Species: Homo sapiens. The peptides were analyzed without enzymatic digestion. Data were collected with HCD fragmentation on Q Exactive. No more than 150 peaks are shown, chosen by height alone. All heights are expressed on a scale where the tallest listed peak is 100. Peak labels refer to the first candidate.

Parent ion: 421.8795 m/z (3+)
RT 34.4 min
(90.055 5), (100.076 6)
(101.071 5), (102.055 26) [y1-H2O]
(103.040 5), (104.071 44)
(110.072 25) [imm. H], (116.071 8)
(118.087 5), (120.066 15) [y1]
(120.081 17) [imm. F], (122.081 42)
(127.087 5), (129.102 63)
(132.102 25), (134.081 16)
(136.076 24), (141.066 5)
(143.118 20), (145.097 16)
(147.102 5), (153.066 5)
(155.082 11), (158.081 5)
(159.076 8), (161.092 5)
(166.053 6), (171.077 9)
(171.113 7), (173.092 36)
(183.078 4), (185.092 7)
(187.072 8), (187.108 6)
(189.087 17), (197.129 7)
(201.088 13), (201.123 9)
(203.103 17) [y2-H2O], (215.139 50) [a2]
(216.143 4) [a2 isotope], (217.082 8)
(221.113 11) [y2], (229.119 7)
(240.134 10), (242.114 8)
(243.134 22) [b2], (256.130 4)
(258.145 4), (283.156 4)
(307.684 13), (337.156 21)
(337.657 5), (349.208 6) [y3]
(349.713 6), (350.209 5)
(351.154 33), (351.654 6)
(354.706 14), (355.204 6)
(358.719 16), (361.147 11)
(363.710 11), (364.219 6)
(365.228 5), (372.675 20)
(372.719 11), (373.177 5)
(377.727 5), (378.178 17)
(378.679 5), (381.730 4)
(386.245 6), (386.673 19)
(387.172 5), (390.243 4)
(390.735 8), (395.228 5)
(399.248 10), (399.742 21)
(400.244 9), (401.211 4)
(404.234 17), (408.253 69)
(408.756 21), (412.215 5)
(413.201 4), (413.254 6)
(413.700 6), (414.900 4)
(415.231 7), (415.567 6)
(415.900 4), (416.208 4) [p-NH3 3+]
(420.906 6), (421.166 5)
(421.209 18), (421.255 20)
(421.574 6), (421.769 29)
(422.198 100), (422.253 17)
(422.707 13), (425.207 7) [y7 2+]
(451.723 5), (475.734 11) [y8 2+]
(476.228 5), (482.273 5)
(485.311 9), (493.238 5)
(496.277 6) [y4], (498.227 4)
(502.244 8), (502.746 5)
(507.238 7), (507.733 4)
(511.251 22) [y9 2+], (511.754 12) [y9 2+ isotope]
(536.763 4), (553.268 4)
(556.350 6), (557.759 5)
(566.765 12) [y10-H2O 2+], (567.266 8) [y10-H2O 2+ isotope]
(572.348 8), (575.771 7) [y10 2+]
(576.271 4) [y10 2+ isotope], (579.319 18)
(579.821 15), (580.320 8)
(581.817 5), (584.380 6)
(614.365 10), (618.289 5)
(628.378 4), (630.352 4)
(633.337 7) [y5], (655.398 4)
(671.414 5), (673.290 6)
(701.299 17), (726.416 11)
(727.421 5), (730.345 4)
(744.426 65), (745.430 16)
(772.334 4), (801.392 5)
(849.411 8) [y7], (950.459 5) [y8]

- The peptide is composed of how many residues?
  11 residues long.

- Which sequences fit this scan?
  LEATSEHFKTT
Match confidence: 99%

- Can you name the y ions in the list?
  y1, y2, y3, y4, y5, y7, y8, y9 and y10.

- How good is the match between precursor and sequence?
  The theoretical m/z is 421.8787, which gives an error of +1.9 ppm.